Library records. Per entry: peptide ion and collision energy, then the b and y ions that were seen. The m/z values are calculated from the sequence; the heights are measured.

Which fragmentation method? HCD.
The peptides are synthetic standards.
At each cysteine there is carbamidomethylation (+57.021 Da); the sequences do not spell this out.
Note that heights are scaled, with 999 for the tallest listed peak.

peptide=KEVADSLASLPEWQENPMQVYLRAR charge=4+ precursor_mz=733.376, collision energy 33
175.119 : 304 [y1]
246.156 : 43 [y2]
258.145 : 43 [b2]
402.257 : 43 [y3]
428.250 : 43 [b4]
543.277 : 58 [b5]
567.316 : 130 [y9^2]
624.338 : 174 [y10^2]
630.309 : 159 [b6]
639.653 : 174 [y15^3]
688.859 : 188 [y11^2]
743.393 : 174 [b7]
752.888 : 217 [y12^2]
814.430 : 101 [b8]
845.928 : 391 [y13^2]
901.463 : 246 [b9]
910.449 : 203 [y14^2]
958.975 : 999 [y15^2]
1014.547 : 101 [b10]
1059.033 : 72 [y17^2]

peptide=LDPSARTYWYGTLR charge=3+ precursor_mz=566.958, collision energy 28
175.119 : 10 [y1]
229.118 : 160 [b2]
305.171 : 20 [y5^2]
446.272 : 120 [y4]
609.336 : 90 [y5]
643.836 : 50 [y10^2]
687.352 : 180 [y11^2]
735.878 : 999 [y12^2]
793.392 : 80 [y13^2]
795.415 : 20 [y6]

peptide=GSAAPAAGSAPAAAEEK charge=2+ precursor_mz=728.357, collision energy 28
147.113 : 20 [y1]
216.098 : 210 [b3]
276.155 : 40 [y2]
287.135 : 250 [b4]
384.188 : 70 [b5]
405.198 : 30 [y3]
437.219 : 80 [y9^2]
455.225 : 110 [b6]
476.235 : 40 [y4]
526.262 : 90 [b7]
547.272 : 30 [y5]
583.283 : 20 [b8]
585.293 : 999 [y13^2]
620.812 : 90 [y14^2]
670.315 : 10 [b9]
715.362 : 200 [y7]
741.353 : 20 [b10]
786.399 : 70 [y8]
873.431 : 60 [y9]
930.453 : 240 [y10]
1001.490 : 160 [y11]
1072.527 : 80 [y12]
1169.580 : 440 [y13]

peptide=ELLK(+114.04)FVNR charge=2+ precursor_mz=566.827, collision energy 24
175.119 : 110 [y1]
243.134 : 270 [b2]
289.162 : 310 [y2]
356.218 : 110 [b3]
388.230 : 260 [y3]
389.222 : 250 [y5^2]
445.764 : 779 [y6^2]
502.306 : 100 [y7^2]
535.299 : 999 [y4]
598.356 : 100 [b4]
745.424 : 50 [b5]
777.437 : 579 [y5]
844.493 : 70 [b6]
890.521 : 370 [y6]
958.536 : 30 [b7]

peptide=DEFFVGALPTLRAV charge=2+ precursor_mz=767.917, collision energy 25
245.077 : 260 [b2]
345.224 : 70 [y3]
392.145 : 619 [b3]
458.309 : 20 [y4]
498.814 : 20 [y10^2]
539.214 : 450 [b4]
559.356 : 20 [y5]
572.348 : 30 [y11^2]
638.282 : 200 [b5]
645.882 : 30 [y12^2]
656.409 : 999 [y6]
695.304 : 50 [b6]
766.341 : 180 [b7]
769.493 : 270 [y7]
840.530 : 130 [y8]
879.425 : 120 [b8]
897.552 : 949 [y9]
996.620 : 320 [y10]
1143.688 : 90 [y11]
1290.757 : 10 [y12]